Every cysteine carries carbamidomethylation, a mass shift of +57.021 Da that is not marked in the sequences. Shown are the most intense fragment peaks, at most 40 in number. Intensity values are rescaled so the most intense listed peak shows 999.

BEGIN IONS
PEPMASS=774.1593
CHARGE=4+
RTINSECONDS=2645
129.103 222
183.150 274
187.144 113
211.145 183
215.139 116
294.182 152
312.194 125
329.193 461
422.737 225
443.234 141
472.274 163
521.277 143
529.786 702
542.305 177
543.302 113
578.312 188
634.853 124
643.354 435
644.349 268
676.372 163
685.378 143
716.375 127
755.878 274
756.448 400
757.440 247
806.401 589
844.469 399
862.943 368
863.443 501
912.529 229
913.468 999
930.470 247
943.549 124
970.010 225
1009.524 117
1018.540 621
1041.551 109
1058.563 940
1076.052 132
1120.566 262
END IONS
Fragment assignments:
y3 329.193
y4 443.234
y5 542.305
y6 643.354
y9 912.529
y15(2+) 755.878
y16(2+) 806.401
y17(2+) 862.943
y18(2+) 913.468
y19(2+) 970.010
y20(2+) 1018.540
y21(2+) 1076.052
b7 844.469
b7(2+) 422.737
b8(2+) 472.274
b9 1058.563
b9(2+) 529.786
b10(2+) 578.312
b11(2+) 634.853
b12(2+) 685.378
y20-H2O(2+) 1009.524
b9-NH3(2+) 521.277
b12-H2O(2+) 676.372
int. IP-CO 183.150
int. LT-CO 187.144
int. IP 211.145
int. LT 215.139
int. PLT-H2O 294.182
int. PLT 312.194
y17(2+) M+1 863.443
Proposed peptide: KYRIPADVDPLTITSSLSSDGVLTVNGPR + a sodium ion in place of a proton (+21.982 Da) (site open)
Conf.: 0.90
Protein match: Alpha-crystallin B chain (CRYAB, P02511)
Protein's organism: Homo sapiens
Measured neutral mass: 3092.608 Da

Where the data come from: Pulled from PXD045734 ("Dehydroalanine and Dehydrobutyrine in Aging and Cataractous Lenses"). The material is from Homo sapiens. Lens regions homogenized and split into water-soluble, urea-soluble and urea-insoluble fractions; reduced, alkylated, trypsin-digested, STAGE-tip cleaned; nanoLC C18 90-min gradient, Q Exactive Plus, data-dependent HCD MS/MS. Enzyme used for proteolysis: trypsin. Dissociation method: HCD.